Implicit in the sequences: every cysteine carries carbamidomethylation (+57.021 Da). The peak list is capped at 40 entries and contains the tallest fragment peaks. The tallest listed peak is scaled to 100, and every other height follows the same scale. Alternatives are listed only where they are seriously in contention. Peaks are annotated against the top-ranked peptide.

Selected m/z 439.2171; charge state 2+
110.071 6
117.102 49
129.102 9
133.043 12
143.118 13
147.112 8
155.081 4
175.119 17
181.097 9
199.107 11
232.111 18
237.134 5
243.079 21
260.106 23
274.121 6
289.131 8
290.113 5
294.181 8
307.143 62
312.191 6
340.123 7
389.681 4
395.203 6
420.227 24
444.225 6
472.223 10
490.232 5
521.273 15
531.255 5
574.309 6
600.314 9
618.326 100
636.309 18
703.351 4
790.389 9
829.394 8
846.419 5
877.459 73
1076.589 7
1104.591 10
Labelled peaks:
618.326  y5
307.143  y2
420.227  y3
260.106  b2
232.111  a2
521.273  y4
133.043  imm(C(cam))
199.107  PT internal
472.223  CPTI internal
181.097  PT-H2O internal
129.102  y1-H2O
600.314  y5-H2O
289.131  y2-H2O
147.112  y1
294.181  PTI-H2O internal
312.191  PTI internal
274.121  IC internal
290.113  y2-NH3
389.681  y6 2+
Proposed peptide: VCPTICK - firm
Elemental formula: C36H64N10O11S2; Share of listed intensity explained: 55%; Measured neutral mass: 876.420 Da; Order not fixed by the main ion series: none

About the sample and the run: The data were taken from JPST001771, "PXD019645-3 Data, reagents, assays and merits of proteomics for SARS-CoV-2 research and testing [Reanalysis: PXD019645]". Sample conditions: material: cells. Digestion was done with trypsin. Which instrument? Orbitrap Fusion Lumos.